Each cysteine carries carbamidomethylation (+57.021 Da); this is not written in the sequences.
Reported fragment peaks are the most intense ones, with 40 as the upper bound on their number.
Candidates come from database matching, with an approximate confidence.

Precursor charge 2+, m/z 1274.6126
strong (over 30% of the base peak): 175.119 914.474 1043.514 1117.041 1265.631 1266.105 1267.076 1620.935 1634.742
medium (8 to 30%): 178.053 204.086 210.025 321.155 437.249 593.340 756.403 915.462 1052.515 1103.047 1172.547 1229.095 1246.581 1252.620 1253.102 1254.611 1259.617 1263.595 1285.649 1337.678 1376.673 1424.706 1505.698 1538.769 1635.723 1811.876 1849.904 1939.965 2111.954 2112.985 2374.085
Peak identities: y1 (175.119), y3 (437.249), y5 (593.340), y6 (756.403), y8 (914.474), y9 (1043.514), y10 (1172.547), y11 (1285.649), y17++ (1052.515), y18++ (1117.041), b10 (1263.595), b11 (1376.673), b12 (1505.698), b13 (1634.742), b18 (2111.954), b20 (2374.085), y2-NH3 (321.155), y12-NH3 (1424.706), y13-NH3 (1538.769), y15-NH3 (1811.876), y16-NH3 (1939.965), precursor-NH3++ (1266.105), y8 13C (915.462), b13 13C (1635.723), b18 13C (2112.985)
Candidate: SVEEFQCLNRIEEGTYGVVYR
Conf.: 0.99
Competing matches: none
Modified residues: only the fixed ones; Chemical formula: C111H170N30O37S; Calculated mass: 2547.2064 Da; Bond coverage: 10 of 20

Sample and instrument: Sample organism: Mus musculus. The study asks how the transcription factor E2F6, a PRC1.6 subunit, targets DNA methylation silencing to germline genes in early mouse embryonic development. For the proteomics part, anti-HA immunoprecipitations from nuclear extracts of mouse embryonic stem cells stably expressing 3xHA-E2F6 were compared with immunoprecipitations from untransfected control cells to identify E2F6 interaction partners. Spectra from Q Exactive Plus.